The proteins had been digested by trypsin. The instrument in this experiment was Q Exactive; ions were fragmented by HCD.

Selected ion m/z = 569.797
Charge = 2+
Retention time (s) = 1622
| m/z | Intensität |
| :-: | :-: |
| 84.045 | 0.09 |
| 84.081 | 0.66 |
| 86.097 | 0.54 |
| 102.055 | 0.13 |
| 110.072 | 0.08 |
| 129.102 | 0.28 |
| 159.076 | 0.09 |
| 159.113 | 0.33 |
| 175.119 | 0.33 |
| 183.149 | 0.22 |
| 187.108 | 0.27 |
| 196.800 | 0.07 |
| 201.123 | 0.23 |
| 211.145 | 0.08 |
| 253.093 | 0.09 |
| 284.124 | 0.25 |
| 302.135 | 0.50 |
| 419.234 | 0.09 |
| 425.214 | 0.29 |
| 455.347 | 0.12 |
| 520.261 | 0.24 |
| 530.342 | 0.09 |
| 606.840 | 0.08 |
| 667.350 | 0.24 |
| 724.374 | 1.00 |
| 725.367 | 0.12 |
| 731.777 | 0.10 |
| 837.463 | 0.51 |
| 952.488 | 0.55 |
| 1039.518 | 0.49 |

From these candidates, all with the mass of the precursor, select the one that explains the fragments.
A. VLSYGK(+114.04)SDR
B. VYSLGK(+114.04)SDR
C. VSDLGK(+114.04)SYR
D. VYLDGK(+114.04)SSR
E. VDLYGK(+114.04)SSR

C
The matched b and y ions number 3 for A, 3 for B, 11 for C, 3 for D and 3 for E.

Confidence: near certain, 99%
Matched peaks: 86.097 imm(L/I); 159.113 a2; 175.119 y1; 187.108 b2; 284.124 b3-H2O; 302.135 b3; 419.234 y6++; 425.214 y3; 520.261 y8++; 667.350 y4; 724.374 y5; 837.463 y6; 952.488 y7; 1039.518 y8